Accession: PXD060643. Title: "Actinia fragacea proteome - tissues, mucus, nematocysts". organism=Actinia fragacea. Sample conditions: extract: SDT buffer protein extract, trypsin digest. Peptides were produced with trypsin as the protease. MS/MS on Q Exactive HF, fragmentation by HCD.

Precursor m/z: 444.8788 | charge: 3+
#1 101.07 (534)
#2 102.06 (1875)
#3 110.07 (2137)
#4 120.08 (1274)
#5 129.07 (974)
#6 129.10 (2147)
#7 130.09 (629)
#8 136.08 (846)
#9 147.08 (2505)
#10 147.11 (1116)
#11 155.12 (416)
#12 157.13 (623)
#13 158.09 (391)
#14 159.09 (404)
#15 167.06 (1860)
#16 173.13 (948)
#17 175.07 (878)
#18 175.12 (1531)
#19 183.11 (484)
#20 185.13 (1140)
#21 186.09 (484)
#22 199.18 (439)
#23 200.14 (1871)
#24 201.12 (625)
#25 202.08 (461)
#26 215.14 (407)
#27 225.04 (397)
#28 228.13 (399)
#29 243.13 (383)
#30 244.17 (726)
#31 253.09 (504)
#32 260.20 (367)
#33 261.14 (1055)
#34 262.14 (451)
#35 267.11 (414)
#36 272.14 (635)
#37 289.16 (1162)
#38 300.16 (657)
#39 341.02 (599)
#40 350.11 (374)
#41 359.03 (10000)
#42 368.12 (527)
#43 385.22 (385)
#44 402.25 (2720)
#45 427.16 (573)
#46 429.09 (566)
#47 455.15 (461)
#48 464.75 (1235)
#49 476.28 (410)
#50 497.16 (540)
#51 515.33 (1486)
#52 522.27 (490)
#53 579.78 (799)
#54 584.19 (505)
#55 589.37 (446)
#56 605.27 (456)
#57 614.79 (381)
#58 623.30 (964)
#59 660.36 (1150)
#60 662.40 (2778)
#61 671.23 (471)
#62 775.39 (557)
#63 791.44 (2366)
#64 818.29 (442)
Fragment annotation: [(175.12, "y1"), (289.16, "y2"), (402.25, "y3"), (515.33, "y4"), (662.40, "y5"), (791.44, "y6"), (464.75, "y7 2+"), (522.27, "y8 2+"), (579.78, "y9 2+"), (623.30, "y10 2+"), (175.07, "b2"), (671.23, "b6"), (818.29, "b7"), (158.09, "y1-NH3"), (272.14, "y2-NH3"), (385.22, "y3-NH3"), (147.08, "a2"), (368.12, "DDH internal"), (455.15, "SDDH internal"), (497.16, "DDHE internal"), (102.06, "E immonium"), (110.07, "H immonium"), (120.08, "F immonium")]
Putative IDs:
* SSDDHEFIINR (0.99)
PTMs: none | Calculated monoisotopic mass: 1331.6106 Da | Mass error: +3.0 ppm | Cleavages seen: 10 of 10 | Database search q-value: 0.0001 | Measured neutral mass: 1331.615 Da | Cleavage: one end was not made by the enzyme | Residues the ladder does not order: none